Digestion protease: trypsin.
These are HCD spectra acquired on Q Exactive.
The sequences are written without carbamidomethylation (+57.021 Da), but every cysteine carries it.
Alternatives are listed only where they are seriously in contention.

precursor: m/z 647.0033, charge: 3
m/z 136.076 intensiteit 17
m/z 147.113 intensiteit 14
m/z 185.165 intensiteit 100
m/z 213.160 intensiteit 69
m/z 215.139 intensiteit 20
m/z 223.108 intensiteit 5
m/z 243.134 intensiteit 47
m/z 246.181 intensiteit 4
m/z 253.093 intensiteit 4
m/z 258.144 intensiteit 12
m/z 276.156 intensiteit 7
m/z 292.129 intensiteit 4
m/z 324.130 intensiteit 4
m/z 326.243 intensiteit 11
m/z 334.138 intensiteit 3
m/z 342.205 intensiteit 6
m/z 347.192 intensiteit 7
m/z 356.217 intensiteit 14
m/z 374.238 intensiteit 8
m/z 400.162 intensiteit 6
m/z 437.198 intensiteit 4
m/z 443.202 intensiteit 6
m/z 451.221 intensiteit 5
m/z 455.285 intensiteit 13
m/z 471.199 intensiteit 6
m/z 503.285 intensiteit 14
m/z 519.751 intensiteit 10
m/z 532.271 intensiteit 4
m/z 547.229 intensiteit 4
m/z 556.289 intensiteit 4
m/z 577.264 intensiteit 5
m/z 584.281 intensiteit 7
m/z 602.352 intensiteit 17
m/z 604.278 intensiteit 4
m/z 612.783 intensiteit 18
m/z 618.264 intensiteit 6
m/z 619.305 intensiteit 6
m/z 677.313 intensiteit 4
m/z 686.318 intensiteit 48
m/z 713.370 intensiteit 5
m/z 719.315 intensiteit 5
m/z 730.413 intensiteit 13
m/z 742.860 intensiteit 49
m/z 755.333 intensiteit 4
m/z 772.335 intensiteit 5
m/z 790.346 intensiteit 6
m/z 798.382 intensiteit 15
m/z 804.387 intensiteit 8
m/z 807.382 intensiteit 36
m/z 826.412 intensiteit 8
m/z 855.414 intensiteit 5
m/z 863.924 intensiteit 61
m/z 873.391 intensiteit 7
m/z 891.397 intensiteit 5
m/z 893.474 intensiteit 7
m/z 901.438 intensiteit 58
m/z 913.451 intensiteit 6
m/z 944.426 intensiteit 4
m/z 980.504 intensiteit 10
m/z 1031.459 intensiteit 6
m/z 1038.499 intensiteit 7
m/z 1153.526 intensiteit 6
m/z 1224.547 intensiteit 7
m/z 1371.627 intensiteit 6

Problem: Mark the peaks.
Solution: 147.11: y1+, 276.16: y2+, 347.19: y3+, 532.27: y6+, 619.31: y7+, 804.39: y9+, 901.44: y10+, 451.22: y10++, 1038.50: y11+, 519.75: y11++, 1153.53: y12+, 577.26: y12++, 612.78: y13++, 1371.63: y14+, 686.32: y14++, 742.86: y15++, 807.38: y16++, 863.92: y17++, 913.45: y18++, 213.16: b2+, 326.24: b3+, 455.29: b4+, 258.14: y2-H2O+, 677.31: y14-H2O++, 798.38: y16-H2O++, 855.41: y17-NH3++, 185.17: a2+, 215.14: int. IE-CO, 243.13: int. IE, 253.09: int. DH, 324.13: int. ADH, 334.14: int. FAD, 342.21: int. VIE, 356.22: int. IEI, 471.20: int. FADH, 503.29: int. IEIF

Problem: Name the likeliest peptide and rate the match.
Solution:
- LVIEIFADHPGQSGGAAEK	almost certain, 99%

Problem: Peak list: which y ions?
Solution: y1, y2, y3, y6, y7, y9, y10, y11, y12, y13, y14, y15, y16, y17 and y18.

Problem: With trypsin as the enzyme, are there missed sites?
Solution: No.